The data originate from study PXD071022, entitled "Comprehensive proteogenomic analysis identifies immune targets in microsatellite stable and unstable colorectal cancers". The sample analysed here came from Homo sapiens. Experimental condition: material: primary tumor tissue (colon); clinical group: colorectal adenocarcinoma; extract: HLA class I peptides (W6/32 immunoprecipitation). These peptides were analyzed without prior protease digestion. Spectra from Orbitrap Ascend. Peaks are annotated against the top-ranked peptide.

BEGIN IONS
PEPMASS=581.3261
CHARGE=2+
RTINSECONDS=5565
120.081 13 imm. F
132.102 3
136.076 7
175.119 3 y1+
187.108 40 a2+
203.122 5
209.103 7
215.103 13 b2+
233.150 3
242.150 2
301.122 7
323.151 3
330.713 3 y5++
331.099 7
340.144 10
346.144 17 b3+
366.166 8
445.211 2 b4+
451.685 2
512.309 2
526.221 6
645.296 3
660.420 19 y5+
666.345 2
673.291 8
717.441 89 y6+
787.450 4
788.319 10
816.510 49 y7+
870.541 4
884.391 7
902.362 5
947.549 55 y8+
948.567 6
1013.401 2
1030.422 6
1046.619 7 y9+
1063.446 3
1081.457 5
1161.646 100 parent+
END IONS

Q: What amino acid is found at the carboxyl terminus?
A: Residue: arginine (R).

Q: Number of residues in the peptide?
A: 10 residues in total.

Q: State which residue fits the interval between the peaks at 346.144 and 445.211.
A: The difference is 99.067, which corresponds to valine (V), residue mass 99.068.

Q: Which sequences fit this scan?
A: DVMVGPFKLR
Assignment confidence: secure
Also possible: none found
Probably mixed in: AHMWFDNQI, 2+, precursor 581.26. Ions: y1+ 132.10, b2+ 209.10, b3+ 340.14, b4+ 526.22, b5+ 673.29, b6+ 788.32, b7+ 902.36, b8+ 1030.42